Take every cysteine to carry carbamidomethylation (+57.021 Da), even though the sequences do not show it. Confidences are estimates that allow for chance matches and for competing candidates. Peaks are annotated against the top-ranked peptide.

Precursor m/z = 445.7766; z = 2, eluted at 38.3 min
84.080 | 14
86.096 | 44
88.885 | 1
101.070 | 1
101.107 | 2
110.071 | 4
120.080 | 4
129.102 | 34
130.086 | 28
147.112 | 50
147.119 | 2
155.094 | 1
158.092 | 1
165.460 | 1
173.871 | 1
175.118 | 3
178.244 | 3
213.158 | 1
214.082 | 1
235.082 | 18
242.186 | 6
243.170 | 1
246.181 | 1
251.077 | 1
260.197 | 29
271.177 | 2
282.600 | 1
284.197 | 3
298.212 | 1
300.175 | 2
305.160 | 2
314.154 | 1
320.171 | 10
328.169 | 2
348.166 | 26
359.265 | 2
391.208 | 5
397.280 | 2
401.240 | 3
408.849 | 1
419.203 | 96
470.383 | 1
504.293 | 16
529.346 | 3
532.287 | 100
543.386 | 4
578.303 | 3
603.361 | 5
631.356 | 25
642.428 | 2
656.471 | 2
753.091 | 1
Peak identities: 84.080 imm K-NH3 | 86.096 imm L/I | 101.107 imm K | 110.071 imm H | 129.102 y1-H2O | 130.086 y1-NH3 | 147.112 y1 | 213.158 int. LV | 235.082 b2 | 242.186 y2-H2O | 243.170 y2-NH3 | 260.197 y2 | 284.197 int. ALV | 298.212 int. LAL | 320.171 a3 | 348.166 b3 | 359.265 y3 | 391.208 a4 | 397.280 int. LALV | 419.203 b4 | 504.293 a5 | 532.287 b5 | 543.386 y5 | 603.361 a6 | 631.356 b6 | 656.471 y6
Interpretation: HN[Ammonia-loss]LALVLK
Certainty: likely, 75%

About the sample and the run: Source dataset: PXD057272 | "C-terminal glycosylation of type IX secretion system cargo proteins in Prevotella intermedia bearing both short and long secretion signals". The sample originates from Prevotella intermedia ATCC 25611 = DSM 20706. Sample details: strain: ATCC 25611; medium: brain-heart infusion and tryptic soy broth with hemin, vitamin K and cysteine; time: 24 h growth. The protease here was trypsin. The data come from Orbitrap Fusion Lumos.